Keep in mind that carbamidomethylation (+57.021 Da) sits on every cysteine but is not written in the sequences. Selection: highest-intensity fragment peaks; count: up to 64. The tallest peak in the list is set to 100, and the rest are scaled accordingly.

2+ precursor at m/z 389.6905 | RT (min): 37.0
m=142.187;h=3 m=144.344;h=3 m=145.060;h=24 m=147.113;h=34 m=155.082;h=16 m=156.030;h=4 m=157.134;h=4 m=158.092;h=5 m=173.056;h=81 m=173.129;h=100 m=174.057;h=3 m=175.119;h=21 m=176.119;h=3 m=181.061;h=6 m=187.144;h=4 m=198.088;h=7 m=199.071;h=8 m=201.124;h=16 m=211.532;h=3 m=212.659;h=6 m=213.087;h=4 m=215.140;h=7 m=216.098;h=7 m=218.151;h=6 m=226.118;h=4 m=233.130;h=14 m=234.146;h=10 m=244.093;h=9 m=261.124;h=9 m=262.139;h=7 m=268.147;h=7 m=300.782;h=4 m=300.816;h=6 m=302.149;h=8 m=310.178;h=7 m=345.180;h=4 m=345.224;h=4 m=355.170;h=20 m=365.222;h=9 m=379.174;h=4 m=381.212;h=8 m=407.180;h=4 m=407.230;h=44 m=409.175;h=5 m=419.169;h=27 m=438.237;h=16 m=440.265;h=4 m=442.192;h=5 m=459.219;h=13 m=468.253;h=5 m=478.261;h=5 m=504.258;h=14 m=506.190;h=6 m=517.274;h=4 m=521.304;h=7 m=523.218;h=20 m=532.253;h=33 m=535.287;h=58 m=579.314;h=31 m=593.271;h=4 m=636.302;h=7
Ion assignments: 147.113 y1+ +K | 234.146 y2+ +S | 381.212 y3+ +F | 438.237 y4+ +G | 535.287 y5+ +P | 268.147 y5++ | 173.056 b2+ +DG | 244.093 b3+ +A | 517.274 y5-H2O+ | 145.060 a2+ | 216.098 a3+ | 226.118 GAP internal | 302.149 PGF internal | 174.057 b2+ 13C
Call: DGAPGFSK, probability 99%
Mods: none
Calculated mass: 777.3657 Da
Organism: Rattus norvegicus
Observed mass: 777.366 Da

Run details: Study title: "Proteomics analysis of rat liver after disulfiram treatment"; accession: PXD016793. This one is from Rattus norvegicus. Peptides were produced with trypsin as the protease. The fragmentation method was HCD, and the measurements were made on Q Exactive.